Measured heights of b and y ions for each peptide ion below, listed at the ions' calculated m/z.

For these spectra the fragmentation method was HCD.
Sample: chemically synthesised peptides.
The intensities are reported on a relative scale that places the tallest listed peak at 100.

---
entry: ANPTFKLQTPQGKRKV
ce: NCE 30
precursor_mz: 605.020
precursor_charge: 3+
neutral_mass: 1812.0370
mz: [186.087, 384.188, 406.759, 457.283, 521.312, 577.854, 587.399, 641.901, 715.436, 765.959, 812.510, 814.486, 913.558, 1041.616, 1154.700]
intensity: [25.6, 1.2, 18.3, 2.4, 3.7, 14.6, 4.9, 13.4, 26.8, 18.3, 18.3, 100.0, 6.1, 2.4, 4.9]
annotation: ["b2", "b4", "y7++", "y8++", "y9++", "y10++", "y5", "y11++", "y12++", "y13++", "y7", "y14++", "y8", "y9", "y10"]

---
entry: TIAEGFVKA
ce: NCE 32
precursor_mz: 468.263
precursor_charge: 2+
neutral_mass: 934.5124
mz: [215.139, 218.150, 286.176, 317.218, 464.287, 521.308, 650.351, 721.388, 834.472]
intensity: [37.0, 32.0, 6.0, 13.0, 3.0, 18.0, 15.0, 100.0, 3.0]
annotation: ["b2", "y2", "b3", "y3", "y4", "y5", "y6", "y7", "y8"]

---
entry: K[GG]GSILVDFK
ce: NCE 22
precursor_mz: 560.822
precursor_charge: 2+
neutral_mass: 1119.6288
mz: [147.113, 294.181, 300.167, 387.199, 409.208, 500.283, 508.277, 613.367, 621.361, 712.435, 734.445, 821.477, 827.462, 878.498, 974.531]
intensity: [12.0, 100.0, 16.0, 11.0, 35.0, 16.0, 20.0, 22.0, 26.0, 34.0, 12.0, 27.0, 83.0, 16.0, 16.0]
annotation: ["y1", "y2", "b2", "b3", "y3", "b4", "y4", "b5", "y5", "b6", "y6", "y7", "b7", "y8", "b8"]